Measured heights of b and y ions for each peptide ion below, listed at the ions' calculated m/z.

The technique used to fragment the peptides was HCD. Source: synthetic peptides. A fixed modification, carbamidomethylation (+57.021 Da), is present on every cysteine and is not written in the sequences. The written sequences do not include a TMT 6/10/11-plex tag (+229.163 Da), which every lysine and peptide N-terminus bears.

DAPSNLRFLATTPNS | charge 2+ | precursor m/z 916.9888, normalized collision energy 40
220.093, int 1500 <y_2>
317.146, int 4099 <y_3>
345.197, int 10000 <b_1>
416.234, int 3799 <b_2>
418.193, int 600 <y_4>
492.277, int 1400 <b_7++>
513.287, int 400 <b_3>
565.811, int 400 <b_8++>
600.319, int 800 <b_4>
622.353, int 900 <b_9++>
657.872, int 600 <b_10++>
708.396, int 700 <b_11++>
714.362, int 2600 <b_5>
758.920, int 500 <b_12++>
807.446, int 200 <b_13++>
827.446, int 900 <b_6>
864.468, int 300 <b_14++>
983.547, int 200 <b_7>
1006.532, int 100 <y_9>
1119.616, int 200 <y_10>
1130.616, int 100 <b_8>
1233.659, int 200 <y_11>
1320.691, int 100 <y_12>
1417.743, int 700 <y_13>
1488.781, int 1400 <y_14>
1516.832, int 100 <b_12>

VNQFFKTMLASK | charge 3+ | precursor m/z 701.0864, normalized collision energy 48
329.239, int 10000 <b_1>
376.276, int 7002 <y_1>
443.282, int 7900 <b_2>
463.308, int 6802 <y_2>
534.345, int 6099 <y_3>
571.340, int 7998 <b_3>
611.871, int 1300 <b_6++>
618.891, int 400 <y_7++>
647.429, int 3000 <y_4>
662.395, int 1400 <b_7++>
692.425, int 600 <y_8++>
718.409, int 3999 <b_4>
727.915, int 600 <b_8++>
778.469, int 2000 <y_5>
865.477, int 1899 <b_5>
879.517, int 1600 <y_6>

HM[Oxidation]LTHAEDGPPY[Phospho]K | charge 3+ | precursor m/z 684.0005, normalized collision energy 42
257.636, int 1801 <b_2++>
310.156, int 300 <y_2++>
314.178, int 700 <b_3++>
358.683, int 6499 <y_3++>
364.702, int 800 <b_4++>
367.229, int 4199 <b_1>
376.276, int 4900 <y_1>
407.209, int 6802 <y_4++>
433.231, int 2600 <b_5++>
435.720, int 700 <y_5++>
468.750, int 600 <b_6++>
514.265, int 2100 <b_2>
533.271, int 500 <b_7++>
590.785, int 700 <b_8++>
619.305, int 2800 <y_2>
627.349, int 1801 <b_3>
661.803, int 400 <y_9++>
716.358, int 10000 <y_3>
728.396, int 3601 <b_4>
813.411, int 4099 <y_4>
870.432, int 4299 <y_5>
985.459, int 600 <y_6>
1114.502, int 400 <y_7>
1185.539, int 300 <y_8>

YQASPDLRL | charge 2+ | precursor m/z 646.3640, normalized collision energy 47
288.203, int 10000 <y_2>
393.234, int 2000 <b_1>
401.287, int 3999 <y_3>
521.292, int 1899 <b_2>
592.329, int 1100 <b_3>
613.367, int 100 <y_5>
679.361, int 800 <b_4>
891.441, int 600 <b_6>